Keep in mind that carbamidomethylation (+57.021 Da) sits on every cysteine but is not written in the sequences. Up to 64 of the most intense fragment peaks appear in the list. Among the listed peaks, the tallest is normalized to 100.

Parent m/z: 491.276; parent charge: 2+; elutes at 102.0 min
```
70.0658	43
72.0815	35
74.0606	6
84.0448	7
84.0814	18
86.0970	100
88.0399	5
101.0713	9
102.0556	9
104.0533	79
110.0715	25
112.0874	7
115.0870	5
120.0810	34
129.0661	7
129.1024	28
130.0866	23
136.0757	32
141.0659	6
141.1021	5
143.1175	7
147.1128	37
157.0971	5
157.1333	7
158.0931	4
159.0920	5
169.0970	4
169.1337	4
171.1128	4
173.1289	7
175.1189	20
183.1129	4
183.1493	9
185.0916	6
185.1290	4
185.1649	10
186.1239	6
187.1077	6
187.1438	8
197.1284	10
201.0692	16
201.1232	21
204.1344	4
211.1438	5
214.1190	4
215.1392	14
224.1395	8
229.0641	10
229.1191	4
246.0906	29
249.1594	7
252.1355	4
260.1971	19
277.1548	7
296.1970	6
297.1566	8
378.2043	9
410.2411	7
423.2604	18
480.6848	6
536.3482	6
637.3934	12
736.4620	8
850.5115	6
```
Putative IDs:
1. MNVTIYLK (confidence 99%)
Calculated monoisotopic mass: 980.5365 Da | Matched intensity: 64% | From protein: ATP-dependent (S)-NAD(P)H-hydrate dehydratase (R107.2, P32740) | Organism: Caenorhabditis elegans | Observed mass: 980.537 Da | Order not fixed by the main ion series: none
Annotated peaks:
```
70.0658	43 <?>
72.0815	35 <imm V>
74.0606	6 <imm T>
84.0448	7 <?>
84.0814	18 <imm K-NH3>
86.0970	100 <imm L/I>
88.0399	5 <?>
101.0713	9 <?>
102.0556	9 <?>
104.0533	79 <imm M>
110.0715	25 <?>
112.0874	7 <?>
115.0870	5 <?>
120.0810	34 <?>
129.0661	7 <?>
129.1024	28 <y1-H2O>
130.0866	23 <y1-NH3>
136.0757	32 <imm Y>
141.0659	6 <?>
141.1021	5 <?>
143.1175	7 <?>
147.1128	37 <y1>
157.0971	5 <?>
157.1333	7 <?>
158.0931	4 <?>
159.0920	5 <?>
169.0970	4 <?>
169.1337	4 <?>
171.1128	4 <?>
173.1289	7 <internal-VT-CO>
175.1189	20 <?>
183.1129	4 <internal-VT-H2O>
183.1493	9 <?>
185.0916	6 <?>
185.1290	4 <?>
185.1649	10 <?>
186.1239	6 <internal-NV-CO>
187.1077	6 <?>
187.1438	8 <internal-TI-CO>
197.1284	10 <internal-TI-H2O>
201.0692	16 <?>
201.1232	21 <internal-VT>
204.1344	4 <?>
211.1438	5 <?>
214.1190	4 <internal-NV>
215.1392	14 <internal-TI>
224.1395	8 <?>
229.0641	10 <b2-NH3>
229.1191	4 <?>
246.0906	29 <b2>
249.1594	7 <internal-IY-CO>
252.1355	4 <?>
260.1971	19 <y2>
277.1548	7 <internal-IY>
296.1970	6 <?>
297.1566	8 <?>
378.2043	9 <internal-TIY>
410.2411	7 <?>
423.2604	18 <y3>
480.6848	6 <?>
536.3482	6 <y4>
637.3934	12 <y5>
736.4620	8 <y6>
850.5115	6 <y7>
```

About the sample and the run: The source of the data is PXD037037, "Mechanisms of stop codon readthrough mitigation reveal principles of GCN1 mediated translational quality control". Species in the dataset: Caenorhabditis elegans and Homo sapiens. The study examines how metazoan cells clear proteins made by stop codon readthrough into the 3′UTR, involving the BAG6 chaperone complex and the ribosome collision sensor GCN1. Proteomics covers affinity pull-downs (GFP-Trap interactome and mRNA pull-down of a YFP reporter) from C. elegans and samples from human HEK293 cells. Cleavage enzyme: trypsin. Recorded with HCD fragmentation (instrument: Q Exactive HF).